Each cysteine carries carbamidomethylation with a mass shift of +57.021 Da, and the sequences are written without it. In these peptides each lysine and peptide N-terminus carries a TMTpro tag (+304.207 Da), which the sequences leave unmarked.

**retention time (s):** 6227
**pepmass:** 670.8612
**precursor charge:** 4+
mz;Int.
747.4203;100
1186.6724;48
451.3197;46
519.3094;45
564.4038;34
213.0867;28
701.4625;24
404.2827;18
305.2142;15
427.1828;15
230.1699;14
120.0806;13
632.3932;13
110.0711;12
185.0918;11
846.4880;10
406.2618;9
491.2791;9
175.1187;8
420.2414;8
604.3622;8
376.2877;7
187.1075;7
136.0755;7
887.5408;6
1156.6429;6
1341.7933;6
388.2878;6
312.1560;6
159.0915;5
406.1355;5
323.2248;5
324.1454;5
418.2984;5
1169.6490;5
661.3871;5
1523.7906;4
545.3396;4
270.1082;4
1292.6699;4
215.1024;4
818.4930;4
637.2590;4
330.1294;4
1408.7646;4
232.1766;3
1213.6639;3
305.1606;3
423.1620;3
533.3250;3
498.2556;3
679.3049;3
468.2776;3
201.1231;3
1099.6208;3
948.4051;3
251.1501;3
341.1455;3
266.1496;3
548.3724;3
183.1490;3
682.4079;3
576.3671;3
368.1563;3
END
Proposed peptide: VDIDVPDVDVH(ox)GPDWHLK, probability 70%; else other, probability 30%
Observed mass: 2679.416 Da
Fragment ions: 110.0711 immonium H | 159.0915 immonium W | 185.0918 int(PD-CO) | 187.1075 int(DV-CO) | 213.0867 int(PD) | 215.1024 int(DV) | 251.1501 int(HL) | 270.1082 int(GPD) | 305.2142 intact tag | 312.1560 int(DVP) | 324.1454 int(WH) | 330.1294 int(DVD) | 368.1563 int(DVH(ox)) | 376.2877 a1 | 404.2827 b1 | 423.1620 int(H(ox)GPD) | 427.1828 int(DVPD) | 451.3197 y1 | 519.3094 b2 | 564.4038 y2 | 632.3932 b3 | 679.3049 int(PDVDVH(ox)) | 701.4625 y3 | 747.4203 b4 | 818.4930 a5 | 846.4880 b5 | 887.5408 y4 | 1099.6208 y6 | 1156.6429 y7 | 1292.6699 y8-NH3 | 1408.7646 y9 | 1523.7906 y10

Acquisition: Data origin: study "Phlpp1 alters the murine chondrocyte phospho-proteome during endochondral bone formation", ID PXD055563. Species of origin: Mus musculus. Enzyme: trypsin. The data come from Orbitrap Fusion Lumos.